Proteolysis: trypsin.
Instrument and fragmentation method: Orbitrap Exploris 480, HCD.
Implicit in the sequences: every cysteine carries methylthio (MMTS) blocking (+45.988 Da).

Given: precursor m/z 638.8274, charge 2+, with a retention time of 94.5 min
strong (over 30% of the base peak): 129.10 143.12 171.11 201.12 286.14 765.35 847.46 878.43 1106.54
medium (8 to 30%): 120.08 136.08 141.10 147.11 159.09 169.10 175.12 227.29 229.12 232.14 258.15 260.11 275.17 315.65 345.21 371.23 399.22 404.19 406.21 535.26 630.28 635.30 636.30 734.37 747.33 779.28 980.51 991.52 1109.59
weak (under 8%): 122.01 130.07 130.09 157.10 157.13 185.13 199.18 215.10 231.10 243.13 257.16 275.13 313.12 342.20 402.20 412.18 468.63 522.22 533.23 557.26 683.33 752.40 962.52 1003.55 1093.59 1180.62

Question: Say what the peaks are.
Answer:
| m/z | ion |
|---|---|
| 147.11 | y(1) +K |
| 275.17 | y(2) +Q |
| 406.21 | y(3) +M |
| 535.26 | y(4) +E |
| 636.30 | y(5) +T |
| 765.35 | y(6) +E |
| 878.43 | y(7) +I |
| 991.52 | y(8) +I |
| 1106.54 | y(9) +D |
| 171.11 | b(2) +AV |
| 286.14 | b(3) +D |
| 399.22 | b(4) +I |
| 129.10 | y(1)-H2O |
| 130.09 | y(1)-NH3 |
| 257.16 | y(2)-H2O |
| 747.33 | y(6)-H2O |
| 143.12 | a(2) |
| 258.15 | a(3) |
| 371.23 | a(4) |
| 201.12 | internal-DI-CO |
| 215.10 | internal-VD |
| 229.12 | internal-DI |
| 231.10 | internal-ET |
| 243.13 | internal-IE |
| 260.11 | internal-MQ |
| 342.20 | internal-DII |

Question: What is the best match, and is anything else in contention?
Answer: AVDIIETEMQK
Probability: 0.99

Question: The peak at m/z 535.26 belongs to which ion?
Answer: The signal at m/z 535.26 is annotated y(4): the last 4 residues (EMQK), charge 1+.

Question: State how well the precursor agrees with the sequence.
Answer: Calculated m/z: 638.8263; error: +1.7 ppm.

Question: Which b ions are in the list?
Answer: b2, b3 and b4.